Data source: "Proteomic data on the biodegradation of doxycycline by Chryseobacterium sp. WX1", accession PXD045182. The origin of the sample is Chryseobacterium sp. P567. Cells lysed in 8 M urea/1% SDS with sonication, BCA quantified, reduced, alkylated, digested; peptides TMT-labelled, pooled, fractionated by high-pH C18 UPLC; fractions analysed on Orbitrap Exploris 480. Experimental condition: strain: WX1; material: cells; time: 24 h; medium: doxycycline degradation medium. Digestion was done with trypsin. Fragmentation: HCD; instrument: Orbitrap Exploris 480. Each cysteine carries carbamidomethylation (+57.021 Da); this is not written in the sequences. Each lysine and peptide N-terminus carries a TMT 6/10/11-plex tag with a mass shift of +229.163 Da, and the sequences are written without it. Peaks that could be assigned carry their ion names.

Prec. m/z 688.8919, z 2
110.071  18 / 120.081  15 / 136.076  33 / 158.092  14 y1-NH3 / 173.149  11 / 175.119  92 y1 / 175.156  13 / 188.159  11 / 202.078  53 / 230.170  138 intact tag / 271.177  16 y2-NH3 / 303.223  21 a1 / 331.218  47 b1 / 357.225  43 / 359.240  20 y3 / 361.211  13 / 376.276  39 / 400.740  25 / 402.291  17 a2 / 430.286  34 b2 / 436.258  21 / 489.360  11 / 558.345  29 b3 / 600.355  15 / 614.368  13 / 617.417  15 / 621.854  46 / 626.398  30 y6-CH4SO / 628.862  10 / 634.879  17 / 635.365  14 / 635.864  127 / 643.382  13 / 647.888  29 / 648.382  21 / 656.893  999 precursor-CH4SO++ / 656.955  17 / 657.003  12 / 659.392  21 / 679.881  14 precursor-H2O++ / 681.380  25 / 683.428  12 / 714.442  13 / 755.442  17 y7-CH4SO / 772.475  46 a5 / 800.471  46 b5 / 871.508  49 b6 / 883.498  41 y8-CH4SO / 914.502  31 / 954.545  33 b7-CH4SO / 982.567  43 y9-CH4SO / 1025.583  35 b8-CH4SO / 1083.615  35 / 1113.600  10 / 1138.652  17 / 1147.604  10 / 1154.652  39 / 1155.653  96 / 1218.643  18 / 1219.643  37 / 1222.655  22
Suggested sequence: TVQEIAM[Oxidation]ALR
ID confidence: probable
Next best: n/a
Molecular formula: C56[13C]4H106N15[15N]O18S
Calculated mass: 1375.7696 Da
Precursor error: -0.3 ppm
Neutral mass: 1375.769 Da
Residues the ladder does not order: E4-I5, A8-L9